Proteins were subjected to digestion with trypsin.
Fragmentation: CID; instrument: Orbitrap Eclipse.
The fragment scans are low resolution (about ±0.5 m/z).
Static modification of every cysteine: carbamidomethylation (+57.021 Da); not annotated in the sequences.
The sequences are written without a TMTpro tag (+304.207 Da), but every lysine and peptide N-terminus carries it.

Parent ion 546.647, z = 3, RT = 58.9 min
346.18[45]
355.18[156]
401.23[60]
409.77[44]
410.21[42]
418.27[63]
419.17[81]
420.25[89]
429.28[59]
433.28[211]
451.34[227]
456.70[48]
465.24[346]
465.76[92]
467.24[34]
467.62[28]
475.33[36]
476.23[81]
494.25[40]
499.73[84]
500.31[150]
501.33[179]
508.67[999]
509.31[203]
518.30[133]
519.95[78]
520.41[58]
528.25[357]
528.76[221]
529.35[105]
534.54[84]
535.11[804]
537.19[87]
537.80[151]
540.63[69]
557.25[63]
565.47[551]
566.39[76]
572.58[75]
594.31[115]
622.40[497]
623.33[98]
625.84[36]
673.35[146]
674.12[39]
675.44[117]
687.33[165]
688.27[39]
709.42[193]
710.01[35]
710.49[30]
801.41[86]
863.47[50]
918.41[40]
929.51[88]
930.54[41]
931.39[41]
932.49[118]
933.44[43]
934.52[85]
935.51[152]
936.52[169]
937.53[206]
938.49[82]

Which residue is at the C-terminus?
Lysine [K].

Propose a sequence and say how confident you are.
PVWNQSGGGK (almost certain)

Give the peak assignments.
y1 (451.34) | y3 (565.47) | y4 (622.40) | y5 (709.42) | y5^2 (355.18) | y6^2 (419.17) | y7^2 (476.23) | b2 (501.33) | b3 (687.33) | b4 (801.41) | b5 (929.51) | b5^2 (465.24) | b6^2 (508.67) | b9^2 (594.31) | y1-H2O (433.28) | y7-NH3 (934.52) | b7-H2O^2 (528.25) | y3 iso1 (566.39) | y4 iso1 (623.33) | b3 iso1 (688.27) | b5 iso1 (930.54)

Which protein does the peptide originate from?
phospholipase C (KY5_7016, A0A291QKM9), residues 83 to 92.